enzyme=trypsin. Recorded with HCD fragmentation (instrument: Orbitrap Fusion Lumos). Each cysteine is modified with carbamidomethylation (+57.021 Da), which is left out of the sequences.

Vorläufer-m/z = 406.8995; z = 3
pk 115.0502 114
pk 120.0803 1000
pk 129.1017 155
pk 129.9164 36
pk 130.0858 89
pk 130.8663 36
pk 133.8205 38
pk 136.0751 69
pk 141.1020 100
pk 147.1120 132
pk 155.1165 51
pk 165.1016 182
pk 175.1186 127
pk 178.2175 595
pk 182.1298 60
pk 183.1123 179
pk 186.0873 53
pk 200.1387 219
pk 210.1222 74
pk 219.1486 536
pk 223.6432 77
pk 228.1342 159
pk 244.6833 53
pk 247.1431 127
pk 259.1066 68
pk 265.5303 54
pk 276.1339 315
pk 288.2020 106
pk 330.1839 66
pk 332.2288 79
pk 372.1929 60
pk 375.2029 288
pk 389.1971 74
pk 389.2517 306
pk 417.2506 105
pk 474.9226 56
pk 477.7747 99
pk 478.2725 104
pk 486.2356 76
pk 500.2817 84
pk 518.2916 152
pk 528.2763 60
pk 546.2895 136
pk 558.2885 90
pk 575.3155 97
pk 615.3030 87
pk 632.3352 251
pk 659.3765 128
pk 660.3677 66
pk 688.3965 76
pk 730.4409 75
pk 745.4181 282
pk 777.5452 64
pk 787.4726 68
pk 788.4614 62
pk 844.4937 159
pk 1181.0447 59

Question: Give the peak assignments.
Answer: 147.1120 is y1 +K; 389.2517 is y2 +K(gg); 518.2916 is y3 +E; 632.3352 is y4 +N; 745.4181 is y5 +L; 844.4937 is y6 +V; 247.1431 is b2 +VF; 375.2029 is b3 +Q; 129.1017 is y1-H2O; 130.0858 is y1-NH3; 500.2817 is y3-H2O; 615.3030 is y4-NH3; 477.7747 is y7-H2O^2; 528.2763 is b8-NH3^2; 219.1486 is a2; 200.1387 is int. QV-CO; 228.1342 is int. QV; 276.1339 is int. FQ; 120.0803 is imm F; 478.2725 is y7-H2O^2 isotope

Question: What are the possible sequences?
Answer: VFQVLNEK(gg)K
Certainty: near certain, 99%
Could also be: none